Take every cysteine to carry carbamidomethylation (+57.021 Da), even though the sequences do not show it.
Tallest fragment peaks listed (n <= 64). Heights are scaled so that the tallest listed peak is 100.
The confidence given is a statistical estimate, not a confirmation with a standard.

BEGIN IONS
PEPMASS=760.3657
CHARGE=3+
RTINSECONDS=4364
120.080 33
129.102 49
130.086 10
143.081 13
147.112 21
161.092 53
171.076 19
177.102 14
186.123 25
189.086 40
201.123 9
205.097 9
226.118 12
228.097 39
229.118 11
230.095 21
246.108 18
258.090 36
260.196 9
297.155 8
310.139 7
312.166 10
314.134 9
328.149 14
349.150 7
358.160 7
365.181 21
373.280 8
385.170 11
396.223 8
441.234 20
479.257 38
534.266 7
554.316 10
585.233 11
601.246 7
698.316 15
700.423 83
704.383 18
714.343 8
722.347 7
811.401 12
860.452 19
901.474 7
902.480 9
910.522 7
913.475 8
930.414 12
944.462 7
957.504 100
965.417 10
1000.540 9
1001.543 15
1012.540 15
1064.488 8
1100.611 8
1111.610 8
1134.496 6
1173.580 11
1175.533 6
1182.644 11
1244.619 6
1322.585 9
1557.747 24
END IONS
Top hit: TSGFGSGKPSEASEPCPTELLK, 0.99
Modified residues: only the fixed ones; Elemental formula: C97H155N25O36S; Cleavages seen: 11 of 21; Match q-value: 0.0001; Protein: Microtubule cross-linking factor 1 (MTCL1, Q9Y4B5); Neutral mass: 2278.075 Da
Fragment annotation:
ion	m/z
imm. F	120.080
y1-H2O	129.102
y1-NH3	130.086
y1	147.112
a2	161.092
b2-H2O	171.076
internal-GF-CO	177.102
internal-GK	186.123
b2	189.086
internal-GF	205.097
b3-H2O	228.097
internal-PC-CO	230.095
b3	246.108
internal-PC	258.090
y2	260.196
internal-PTE-H2O	310.139
internal-PSE	314.134
internal-PTE	328.149
internal-SGFG	349.150
y3	373.280
internal-PSEA	385.170
internal-PTEL	441.234
y8²⁺	479.257
internal-PTELL	554.316
internal-PCPTE	585.233
internal-PSEASE	601.246
internal-PCPTEL	698.316
y6	700.423
b8	722.347
y7	860.452
y8	957.504
y10	1173.580
b13-H2O	1175.533
y11	1244.619
b14	1322.585
y14	1557.747

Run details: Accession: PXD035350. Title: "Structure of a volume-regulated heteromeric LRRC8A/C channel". Species listed for the study: Homo sapiens and Mus musculus. Enzyme used for proteolysis: trypsin. Measured on Orbitrap Exploris 480.